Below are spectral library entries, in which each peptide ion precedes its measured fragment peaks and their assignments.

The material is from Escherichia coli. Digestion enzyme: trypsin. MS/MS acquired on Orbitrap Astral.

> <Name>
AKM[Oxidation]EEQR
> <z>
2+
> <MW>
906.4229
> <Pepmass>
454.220
- 129.102 | 1.000
- 708.296 | 0.529 = y5
- 422.219 | 0.421 = precursor-CH4SO²⁺
- 644.299 | 0.397 = y5-CH4SO
- 200.139 | 0.252 = b2
- 418.700 | 0.213 = y6²⁺
- 561.262 | 0.203 = y4
- 303.177 | 0.167 = y2
- 175.119 | 0.095 = y1
- 432.219 | 0.091 = y3
- 386.700 | 0.078 = y6-CH4SO²⁺
- 605.261 | 0.070 = b5
- 445.704 | 0.066 = precursor-NH3²⁺
//
Certainty: confident

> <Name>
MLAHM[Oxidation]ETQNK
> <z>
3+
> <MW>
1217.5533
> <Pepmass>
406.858
- 316.796 | 1.000
- 544.262 | 0.395 = y9²⁺
- 452.201 | 0.368 = y7²⁺
- 217.136 | 0.346 = a2
- 361.793 | 0.273
- 455.721 | 0.217 = y8-CH4SO²⁺
- 209.103 | 0.196
- 129.102 | 0.184 = y1-H2O
- 487.720 | 0.183 = y8²⁺
- 172.115 | 0.156
- 766.338 | 0.149 = y6
- 272.806 | 0.113
- 420.203 | 0.113 = y7-CH4SO²⁺
- 110.071 | 0.110 = imm H
- 343.233 | 0.110
- 147.113 | 0.104 = y1
- 512.262 | 0.098 = y9-CH4SO²⁺
- 288.801 | 0.098
- 405.222 | 0.094
- 318.791 | 0.091
- 390.855 | 0.089
- 369.523 | 0.089
- 334.807 | 0.084
- 702.341 | 0.083 = y6-CH4SO
- 369.779 | 0.078
- 261.126 | 0.077
- 130.086 | 0.074 = y1-NH3
- 490.260 | 0.073 = y4
- 322.186 | 0.069 = internal LAH
- 261.155 | 0.069 = y2
- 226.118 | 0.064
- 619.303 | 0.064 = y5
- 388.768 | 0.062
- 387.768 | 0.060
- 245.131 | 0.054 = b2
- 903.396 | 0.053 = y7
- 244.100 | 0.052
- 300.792 | 0.050
- 271.824 | 0.049
- 479.206 | 0.049 = y8-NH3²⁺
- 192.076 | 0.048
- 342.780 | 0.045
- 334.160 | 0.044
- 157.133 | 0.040
- 350.288 | 0.039
- 332.806 | 0.038
//
Certainty: confident

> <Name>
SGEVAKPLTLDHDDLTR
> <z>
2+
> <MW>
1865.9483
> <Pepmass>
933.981
- 1295.658 | 1.000 = y11
- 274.103 | 0.537 = b3
- 756.362 | 0.352 = y6
- 129.102 | 0.304
- 200.139 | 0.292 = internal AK
- 373.171 | 0.267 = b4
- 444.208 | 0.239 = b5
- 389.250 | 0.137 = y3
- 648.330 | 0.130 = y11²⁺
- 345.140 | 0.122
- 504.276 | 0.119 = y4
- 345.176 | 0.111 = a4
- 1423.751 | 0.092 = y12
- 416.214 | 0.091 = a5
- 426.197 | 0.087 = b5-H2O
- 399.187 | 0.084
- 712.378 | 0.080 = y12²⁺
- 145.060 | 0.075 = b2
- 871.389 | 0.068 = y7
- 286.139 | 0.063 = internal GEV
- 984.472 | 0.062 = y8
- 924.973 | 0.056 = precursor-H2O²⁺
- 355.160 | 0.054 = b4-H2O
- 1111.597 | 0.054 = b11
- 797.933 | 0.052 = y14²⁺ M+1
- 300.118 | 0.051
- 1494.791 | 0.051 = y13
- 748.398 | 0.049 = y13²⁺ M+1
- 747.896 | 0.048 = y13²⁺
- 229.118 | 0.045 = internal EV
- 1085.522 | 0.045 = y9
- 327.166 | 0.041
- 572.302 | 0.040 = b6
- 175.118 | 0.039 = y1
- 1277.645 | 0.036 = y11-H2O
- 299.207 | 0.036 = internal VAK
- 398.203 | 0.032
- 357.176 | 0.031 = internal GEVA
- 1199.607 | 0.030 = y10 M+1
- 797.434 | 0.029 = y14²⁺
- 619.305 | 0.029 = y5
- 256.092 | 0.027 = b3-H2O
- 1198.606 | 0.023 = y10
- 371.192 | 0.023
- 327.129 | 0.021
- 258.144 | 0.020
- 339.239 | 0.020 = internal KPL
- 669.356 | 0.020 = b7
- 408.187 | 0.019
- 907.415 | 0.019
//
Certainty: confident

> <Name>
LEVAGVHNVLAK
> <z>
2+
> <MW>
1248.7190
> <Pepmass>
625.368
- 243.133 | 1.000 = b2
- 215.139 | 0.351 = a2
- 908.528 | 0.343 = y9
- 837.491 | 0.333 = y8
- 504.302 | 0.261 = y10²⁺
- 454.768 | 0.224 = y9²⁺
- 147.112 | 0.192 = y1
- 1007.596 | 0.179 = y10
- 681.403 | 0.175 = y6
- 218.150 | 0.159 = y2
- 342.202 | 0.146 = b3
- 559.817 | 0.125 = y11-H2O²⁺
- 129.102 | 0.124 = y1-H2O
- 201.123 | 0.122 = y2-NH3
- 391.197 | 0.109
- 249.159 | 0.108
- 544.344 | 0.097 = y5
- 419.250 | 0.092 = y8²⁺
- 228.133 | 0.090 = internal VAG
- 277.154 | 0.087
- 200.138 | 0.086 = y2-H2O
- 578.303 | 0.083
- 533.255 | 0.079
//
Certainty: confident